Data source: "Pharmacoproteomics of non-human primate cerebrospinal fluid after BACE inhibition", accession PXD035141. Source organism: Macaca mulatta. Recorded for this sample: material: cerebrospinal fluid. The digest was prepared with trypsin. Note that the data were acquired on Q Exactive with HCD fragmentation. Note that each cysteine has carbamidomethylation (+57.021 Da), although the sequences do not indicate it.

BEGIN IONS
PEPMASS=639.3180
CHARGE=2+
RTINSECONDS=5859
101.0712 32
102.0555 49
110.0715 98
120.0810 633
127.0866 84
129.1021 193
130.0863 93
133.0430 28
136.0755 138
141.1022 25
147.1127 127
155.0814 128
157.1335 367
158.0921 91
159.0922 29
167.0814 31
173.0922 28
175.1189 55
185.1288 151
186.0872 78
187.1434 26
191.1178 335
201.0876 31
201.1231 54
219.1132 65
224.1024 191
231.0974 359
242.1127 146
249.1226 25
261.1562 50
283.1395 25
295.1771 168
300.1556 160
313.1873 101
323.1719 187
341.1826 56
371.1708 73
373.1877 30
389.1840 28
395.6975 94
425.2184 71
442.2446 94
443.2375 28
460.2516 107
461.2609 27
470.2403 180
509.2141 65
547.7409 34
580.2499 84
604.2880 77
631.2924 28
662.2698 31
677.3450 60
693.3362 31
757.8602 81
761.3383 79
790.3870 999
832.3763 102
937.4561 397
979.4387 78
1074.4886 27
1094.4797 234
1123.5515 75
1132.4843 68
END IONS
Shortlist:
1. GPSVFPLASCSR: confident
Modifications: only the fixed ones
Chemical formula: C55H88N16O17S
Theoretical neutral mass: 1276.6234 Da
Precursor mass error: -1.5 ppm
Annotated peaks:
ion	m/z
immonium F	120.0810
a2	127.0866
immonium C(cam)	133.0430
b2	155.0814
internal LA-CO	157.1335
y1-NH3	158.0921
y1	175.1189
internal LA	185.1288
b3-H2O	224.1024
b3	242.1127
a4	313.1873
b4-H2O	323.1719
b4	341.1826
y7²⁺	395.6975
b5-H2O	470.2403
y4	509.2141
y5	580.2499
y6	693.3362
y7	790.3870
y8	937.4561
y10	1123.5515